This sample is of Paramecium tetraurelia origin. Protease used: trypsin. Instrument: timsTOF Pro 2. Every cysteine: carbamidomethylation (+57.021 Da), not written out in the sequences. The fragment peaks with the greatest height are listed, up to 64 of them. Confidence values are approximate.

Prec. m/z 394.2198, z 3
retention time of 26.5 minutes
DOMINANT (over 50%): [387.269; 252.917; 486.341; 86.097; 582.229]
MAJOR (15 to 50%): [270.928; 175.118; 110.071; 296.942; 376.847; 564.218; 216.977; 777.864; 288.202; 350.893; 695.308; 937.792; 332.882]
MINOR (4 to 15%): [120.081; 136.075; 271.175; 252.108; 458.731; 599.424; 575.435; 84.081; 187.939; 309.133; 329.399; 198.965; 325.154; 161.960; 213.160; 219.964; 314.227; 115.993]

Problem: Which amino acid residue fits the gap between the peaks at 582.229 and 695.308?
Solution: Observed difference: 113.079. Matching residue: leucine or isoleucine (L/I). Residue mass: 113.084.

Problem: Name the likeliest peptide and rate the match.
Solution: HNNTDIVVIR
Posterior probability: 0.99

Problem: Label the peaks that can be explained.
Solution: 86.10 [imm. L/I], 110.07 [imm. H], 175.12 [y(1)], 213.16 [int IV], 252.11 [b(2)], 271.18 [y(2)-NH3], 288.20 [y(2)], 387.27 [y(3)], 486.34 [y(4)], 564.22 [b(5)-H2O], 582.23 [b(5)], 599.42 [y(5)], 695.31 [b(6)]

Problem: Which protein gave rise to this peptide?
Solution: Isopropylmalate dehydrogenase-like domain-containing protein (GSPATT00012691001, A0D2B8), residues 128 to 137; the same sequence is also encoded elsewhere (other genes: 2).

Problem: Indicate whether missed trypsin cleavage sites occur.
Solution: No.

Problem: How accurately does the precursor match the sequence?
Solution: The deviation from the calculated m/z of 394.2193 is +1.3 ppm.